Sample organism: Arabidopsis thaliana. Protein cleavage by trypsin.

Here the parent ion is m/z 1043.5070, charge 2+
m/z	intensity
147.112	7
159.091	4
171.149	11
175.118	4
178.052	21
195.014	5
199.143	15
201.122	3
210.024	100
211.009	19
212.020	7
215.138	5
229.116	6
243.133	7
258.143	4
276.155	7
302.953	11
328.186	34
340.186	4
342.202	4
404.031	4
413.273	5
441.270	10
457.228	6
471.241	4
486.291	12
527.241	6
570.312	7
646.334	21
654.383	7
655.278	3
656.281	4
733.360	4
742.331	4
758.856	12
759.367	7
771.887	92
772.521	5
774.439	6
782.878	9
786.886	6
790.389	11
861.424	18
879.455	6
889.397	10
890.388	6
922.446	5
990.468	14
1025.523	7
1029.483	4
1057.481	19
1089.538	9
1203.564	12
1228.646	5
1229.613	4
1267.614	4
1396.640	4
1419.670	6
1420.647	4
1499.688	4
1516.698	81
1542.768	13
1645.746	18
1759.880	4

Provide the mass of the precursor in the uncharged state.
Neutral mass = 2 × (m/z − 1.00728) = 2084.999 Da.

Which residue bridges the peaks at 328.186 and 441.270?
Peak-to-peak difference 113.084; matches leucine or isoleucine (L/I), residue mass 113.084.

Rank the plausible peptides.
1. VVEIEPSENVEAGSPC(cam)LTR | 99%

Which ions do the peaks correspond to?
171.149 a2; 175.118 y1; 199.143 b2; 328.186 b3; 340.186 int. IEP; 342.202 int. VEI; 413.273 a4; 441.270 b4; 471.241 int. VEIE; 527.241 int. PSENV; 570.312 b5; 646.334 y5; 733.360 y6; 758.856 y14++; 790.389 y7; 861.424 y8; 990.468 y9; 1089.538 y10; 1203.564 y11; 1419.670 y13; 1499.688 y14-NH3; 1516.698 y14; 1645.746 y15

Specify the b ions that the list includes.
b2, b3, b4 and b5.

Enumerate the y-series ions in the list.
y1, y5, y6, y7, y8, y9, y10, y11, y13, y14 and y15.